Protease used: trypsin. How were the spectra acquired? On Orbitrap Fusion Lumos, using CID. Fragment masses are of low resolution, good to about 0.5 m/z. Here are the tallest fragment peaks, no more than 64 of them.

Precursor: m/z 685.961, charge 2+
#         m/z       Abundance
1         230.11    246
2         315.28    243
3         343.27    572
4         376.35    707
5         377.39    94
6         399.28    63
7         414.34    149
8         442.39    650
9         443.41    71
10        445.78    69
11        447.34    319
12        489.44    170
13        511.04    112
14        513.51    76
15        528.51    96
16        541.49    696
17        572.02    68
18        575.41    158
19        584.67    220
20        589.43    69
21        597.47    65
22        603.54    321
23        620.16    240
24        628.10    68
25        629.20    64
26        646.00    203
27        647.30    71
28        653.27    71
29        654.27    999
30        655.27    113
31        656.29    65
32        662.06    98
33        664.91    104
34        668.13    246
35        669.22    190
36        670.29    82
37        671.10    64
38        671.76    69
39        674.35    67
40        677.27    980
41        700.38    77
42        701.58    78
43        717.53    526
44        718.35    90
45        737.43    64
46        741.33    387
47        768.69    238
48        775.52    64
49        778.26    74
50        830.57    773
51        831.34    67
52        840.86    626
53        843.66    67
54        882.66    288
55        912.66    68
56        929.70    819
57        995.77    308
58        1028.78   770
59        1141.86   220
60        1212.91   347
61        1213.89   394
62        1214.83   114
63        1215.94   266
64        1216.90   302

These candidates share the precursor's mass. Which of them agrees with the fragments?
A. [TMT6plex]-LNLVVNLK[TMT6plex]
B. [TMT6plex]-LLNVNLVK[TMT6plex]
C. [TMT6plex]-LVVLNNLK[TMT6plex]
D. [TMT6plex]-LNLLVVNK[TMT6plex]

Choice C ([TMT6plex]-LVVLNNLK[TMT6plex]). Ion matches (b and y): 9 for A, 5 for B, 14 for C and 5 for D.

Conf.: 99%
Matched peaks:
  315.28 a1+
  343.27 b1+
  376.35 y1+
  377.39 y1+ isotope
  414.34 a2+
  442.39 b2+
  443.41 b2+ isotope
  489.44 y2+
  513.51 a3+
  541.49 b3+
  603.54 y3+
  677.27 prec-H2O++
  717.53 y4+
  718.35 y4+ isotope
  768.69 b5+
  830.57 y5+
  882.66 b6+
  912.66 y6-NH3+
  929.70 y6+
  995.77 b7+
  1028.78 y7+